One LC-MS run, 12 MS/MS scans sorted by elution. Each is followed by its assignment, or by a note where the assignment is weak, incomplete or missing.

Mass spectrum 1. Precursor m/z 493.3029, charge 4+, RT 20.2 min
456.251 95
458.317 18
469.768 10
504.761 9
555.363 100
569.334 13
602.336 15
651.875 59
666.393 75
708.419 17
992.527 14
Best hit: SRPISKTKSFVALPVIAR
Assignment confidence: 60%
Ion assignments:
458.317	y4
555.363	y5
651.875	b12²⁺
708.419	b13²⁺

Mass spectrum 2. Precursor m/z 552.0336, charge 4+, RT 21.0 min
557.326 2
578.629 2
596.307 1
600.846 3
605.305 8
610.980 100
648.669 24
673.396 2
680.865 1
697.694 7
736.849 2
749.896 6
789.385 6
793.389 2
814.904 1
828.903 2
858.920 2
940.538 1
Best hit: GGFIPRGC[+57.0215]C[+57.0215]SGVQRLNSLAR
Assignment confidence: 90%
Ion assignments:
557.326	y10²⁺
578.629	y15³⁺
600.846	y11²⁺
610.980	y16³⁺
648.669	y17³⁺
673.396	y6
680.865	y12²⁺
697.694	y18³⁺
789.385	y14²⁺
814.904	b15-NH3²⁺
858.920	y15-NH3²⁺
940.538	y8-NH3

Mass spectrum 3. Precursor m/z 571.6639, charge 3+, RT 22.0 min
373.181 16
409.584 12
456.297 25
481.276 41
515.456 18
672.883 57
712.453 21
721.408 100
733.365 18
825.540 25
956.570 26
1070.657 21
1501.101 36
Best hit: SALPSSTIMIKQPIAR
Assignment confidence: 90%
Ion assignments:
456.297	y4
672.883	y12²⁺
712.453	y6
721.408	y13²⁺
825.540	y7
956.570	y8

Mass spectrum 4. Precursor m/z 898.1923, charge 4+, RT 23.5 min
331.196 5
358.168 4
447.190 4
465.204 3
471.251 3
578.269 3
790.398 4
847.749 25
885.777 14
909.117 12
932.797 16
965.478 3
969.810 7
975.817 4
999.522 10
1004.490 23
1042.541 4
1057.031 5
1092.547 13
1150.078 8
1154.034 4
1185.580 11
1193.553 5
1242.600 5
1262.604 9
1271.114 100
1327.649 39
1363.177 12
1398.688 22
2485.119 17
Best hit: no peptide assigned

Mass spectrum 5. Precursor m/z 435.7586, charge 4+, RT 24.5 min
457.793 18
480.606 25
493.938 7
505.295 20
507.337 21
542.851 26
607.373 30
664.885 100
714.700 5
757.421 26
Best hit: IIGQDEAVKAISRAIR
Assignment confidence: 90%
Ion assignments:
457.793	y8²⁺
505.295	y14³⁺
507.337	y9²⁺
542.851	y10²⁺
607.373	y11²⁺
664.885	y12²⁺
757.421	y14²⁺

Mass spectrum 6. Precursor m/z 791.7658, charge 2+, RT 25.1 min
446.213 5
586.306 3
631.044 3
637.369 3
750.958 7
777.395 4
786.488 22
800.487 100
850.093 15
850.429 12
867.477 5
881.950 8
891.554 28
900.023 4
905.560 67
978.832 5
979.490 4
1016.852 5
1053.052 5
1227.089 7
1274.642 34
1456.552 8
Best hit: not identified

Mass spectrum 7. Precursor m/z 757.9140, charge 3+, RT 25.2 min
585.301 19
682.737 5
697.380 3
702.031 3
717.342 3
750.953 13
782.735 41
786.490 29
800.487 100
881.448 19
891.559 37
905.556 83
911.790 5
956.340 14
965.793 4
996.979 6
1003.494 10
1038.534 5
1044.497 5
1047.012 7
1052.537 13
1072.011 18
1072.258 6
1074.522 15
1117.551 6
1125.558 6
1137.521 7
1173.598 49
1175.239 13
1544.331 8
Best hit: unknown

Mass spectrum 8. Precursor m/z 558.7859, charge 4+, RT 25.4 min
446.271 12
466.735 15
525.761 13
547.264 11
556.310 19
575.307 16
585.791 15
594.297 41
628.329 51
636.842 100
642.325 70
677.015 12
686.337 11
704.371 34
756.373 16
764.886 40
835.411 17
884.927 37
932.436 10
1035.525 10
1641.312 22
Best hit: QFRDVAQERGIPMEELWK
Assignment confidence: 90%
Ion assignments:
446.271	y3
466.735	y7²⁺
547.264	b4
585.791	b10-NH3²⁺
594.297	b10²⁺
628.329	b5-H2O
642.325	b11-NH3²⁺
686.337	y5-H2O
704.371	y5
756.373	b13-NH3²⁺
764.886	b13²⁺
835.411	y6
884.927	b15-H2O²⁺

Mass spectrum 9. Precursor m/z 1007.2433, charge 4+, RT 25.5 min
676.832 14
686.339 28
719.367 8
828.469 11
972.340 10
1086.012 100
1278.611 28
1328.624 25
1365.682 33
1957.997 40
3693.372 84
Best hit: TQVIRMVGENNEVTANVGGGSSSNKMPTLEEYGTNLTK
Assignment confidence: 60%
Ion assignments:
686.339	b12²⁺
828.469	b7
1086.012	y21²⁺
1278.611	y25²⁺
1365.682	y12

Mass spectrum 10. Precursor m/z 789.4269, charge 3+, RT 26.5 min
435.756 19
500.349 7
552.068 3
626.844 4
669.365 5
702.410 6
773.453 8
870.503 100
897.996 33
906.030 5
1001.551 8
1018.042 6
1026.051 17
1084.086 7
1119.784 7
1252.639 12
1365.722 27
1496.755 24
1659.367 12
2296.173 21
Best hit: AMIQQPRVPSSGLMPASDVLIR
Assignment confidence: 90%
Ion assignments:
435.756	y8²⁺
500.349	y4
702.410	y6
773.453	y7
870.503	y8
897.996	y17²⁺
1001.551	y9
1026.051	y19²⁺
1252.639	b12
1365.722	b13
1496.755	b14

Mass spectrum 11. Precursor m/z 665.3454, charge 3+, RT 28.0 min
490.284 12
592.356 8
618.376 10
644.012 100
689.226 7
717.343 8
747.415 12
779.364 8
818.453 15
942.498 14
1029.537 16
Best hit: AIMRLLEDSM[+15.9949]AEKMLAR
Assignment confidence: 85%
Close rivals: AIM[+15.9949]RLLEDSMAEKMLAR, 5%
Too few site-determining ions to place the modification firmly.
Ion assignments, assuming the first:
490.284	y4
618.376	y5
644.012	precursor-CH4SO³⁺
747.415	y6
818.453	y7
942.498	b8
1029.537	b9

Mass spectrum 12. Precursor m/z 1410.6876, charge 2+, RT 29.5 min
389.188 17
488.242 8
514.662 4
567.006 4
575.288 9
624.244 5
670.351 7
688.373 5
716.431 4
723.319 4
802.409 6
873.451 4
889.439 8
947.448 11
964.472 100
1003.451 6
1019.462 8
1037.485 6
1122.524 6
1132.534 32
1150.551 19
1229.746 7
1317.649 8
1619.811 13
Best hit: unidentified

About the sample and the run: The sample was sourced from Arabidopsis thaliana. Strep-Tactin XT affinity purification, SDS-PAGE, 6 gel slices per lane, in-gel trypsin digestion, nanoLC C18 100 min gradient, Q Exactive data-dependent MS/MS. Recorded for this sample: material: rosette leaf, StrepTactin affinity eluate. The protease used was trypsin. For these measurements the instrument was Q Exactive.